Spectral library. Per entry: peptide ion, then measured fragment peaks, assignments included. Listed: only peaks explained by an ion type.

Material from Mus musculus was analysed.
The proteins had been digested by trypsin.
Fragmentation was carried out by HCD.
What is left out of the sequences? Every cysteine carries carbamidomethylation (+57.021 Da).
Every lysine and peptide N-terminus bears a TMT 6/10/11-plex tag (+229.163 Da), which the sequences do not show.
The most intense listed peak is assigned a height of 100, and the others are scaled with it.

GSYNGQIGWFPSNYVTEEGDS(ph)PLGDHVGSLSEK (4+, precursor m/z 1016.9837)
101.072/4 (Imm-Q)
110.072/17 (Imm-H)
120.081/53 (Imm-F)
136.076/27 (Imm-Y)
157.098/5 (int(VG))
159.092/100 (Imm-W)
167.082/5 (int(PS-18))
172.072/5 (int(NG))
185.093/16 (int(PS))
202.083/3 (int(SN))
213.088/4 (int(TE-18))
216.114/5 (int(GW-28))
230.171/62 (cleaved tag)
231.098/4 (int(TE))
244.109/13 (int(GW))
250.119/5 (int(YN-28))
278.114/3 (int(YN))
281.125/12 (int(PSN-18))
287.192/4 (b1)
299.136/24 (int(PSN))
365.146/3 (int(SYN))
374.223/8 (b2)
376.276/36 (y1)
383.193/4 (int(PLGD))
462.200/21 (int(PSNY))
509.292/3 (a3)
537.290/25 (b3)
561.270/10 (int(PSNYV))
592.353/18 (y3)
651.331/15 (b4)
705.436/10 (y4)
708.355/21 (b5)
734.403/5 (y12^2)
768.914/4 (y13-98^2)
792.472/3 (y5)
808.419/20 (a6)
836.411/76 (b6)
849.489/44 (y6)
903.924/4 (y15^2)
948.557/15 (y7)
949.494/15 (b7)
1006.519/50 (b8)
1034.510/9 (y18-98^2)
1085.620/17 (y8)
1164.605/12 (a9)
1192.598/18 (b9)
1257.665/11 (y10)
1339.669/5 (b10)
1467.809/5 (y12)
1468.818/5 (y12 iso1)
Probability correct: 98%

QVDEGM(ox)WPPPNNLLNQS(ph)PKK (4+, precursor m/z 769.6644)
102.056/4 (Imm-E)
159.092/100 (Imm-W)
230.171/24 (cleaved tag)
326.147/3 (int(PNN))
358.230/11 (b1)
376.276/16 (y1)
415.799/20 (y3^2)
423.202/3 (int(PPNN))
450.309/3 (y4-98^2)
457.298/9 (b2)
572.327/21 (b3)
630.021/3 (y12^3)
649.368/3 (int(PPNNLL))
673.376/4 (a4)
701.366/11 (b4)
758.388/42 (b5)
830.590/17 (y3)
841.425/22 (b6-64)
847.014/3 (y11-98^2)
847.514/5 (y11-98^2 iso1)
895.544/20 (y12-98^2)
905.426/31 (b6)
1091.506/4 (b7)
Probability correct: 90%

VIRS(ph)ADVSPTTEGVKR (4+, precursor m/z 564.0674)
102.056/7 (Imm-E)
112.088/15 (Imm-R-17)
157.098/6 (int(GV))
158.093/6 (y1-17)
167.082/3 (int(SP-18))
171.113/6 (int(PT-28))
175.120/31 (y1)
181.098/2 (int(PT-18))
185.093/5 (int(SP))
187.108/3 (int(VS))
199.108/2 (int(PT))
230.171/50 (cleaved tag)
299.716/22 (b3^2)
301.245/6 (a1)
329.238/22 (b1)
334.227/23 (b4-98^2)
344.738/37 (y4^2)
369.746/9 (b5-98^2)
383.216/7 (b4^2)
427.260/51 (b6-98^2)
442.324/9 (b2)
459.784/9 (y6^2)
476.248/23 (b6^2)
476.794/7 (b7-98^2)
510.310/11 (y7^2)
515.352/9 (y2-17)
520.310/16 (b8-98^2)
539.572/100 (parent-98^4)
549.829/3 (y8-18^2)
550.320/3 (y8-17^2)
558.834/54 (y8^2)
559.564/3 (parent-18^4)
560.294/11 (b8-18^2)
581.400/3 (b3-17)
602.350/44 (y9^2)
619.360/6 (b10-98^2)
651.884/49 (y10^2)
671.443/11 (y4-17)
688.468/2 (y4)
709.399/10 (y11^2)
744.917/10 (y12^2)
762.920/2 (b13-98^2)
779.425/9 (y13-98^2)
800.483/6 (y5-17)
901.532/3 (y6-17)
918.559/3 (y6)
1116.656/8 (y8)
Probability correct: 99%

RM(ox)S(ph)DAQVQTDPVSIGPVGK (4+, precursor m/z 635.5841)
101.072/9 (Imm-Q)
155.082/29 (int(GP))
169.134/49 (int(PV-28))
173.129/12 (int(SI-28))
185.093/4 (int(DP-28))
187.108/3 (int(VS))
197.129/13 (int(PV))
201.124/5 (int(SI))
213.088/3 (int(DP))
217.083/3 (int(TD))
228.135/5 (int(QV))
230.171/27 (cleaved tag)
254.151/4 (int(GPV))
258.146/3 (int(SIG))
266.150/19 (int(PVS-18))
284.161/10 (int(PVS))
315.214/21 (y4^2)
327.131/4 (int(QTD-18))
345.141/4 (int(QTD))
358.276/2 (a1)
359.184/4 (b4-98^2)
376.277/15 (y1)
386.273/3 (b1)
408.170/7 (b4^2)
433.298/100 (y2)
443.689/7 (b5^2)
458.730/6 (b6-98^2)
498.714/2 (b6-18^2)
507.719/28 (b6^2)
508.265/3 (b7-98^2)
532.367/39 (y3)
557.254/17 (b7^2)
572.296/4 (b8-98^2)
602.328/3 (b3-98)
621.283/11 (b8^2)
629.420/39 (y4)
662.801/5 (b9-18^2)
680.331/17 (b10-98^2)
680.832/20 (b10-98^2 iso1)
686.441/30 (y5)
720.314/7 (b10-18^2)
720.814/10 (b10-18^2 iso1)
729.318/27 (b10^2)
729.821/31 (b10^2 iso1)
751.333/2 (b4-64)
799.527/3 (y6)
815.334/3 (b4)
862.392/3 (b13-17^2)
886.558/4 (y7)
916.452/2 (b6-98)
1014.431/2 (b6)
Probability correct: 99%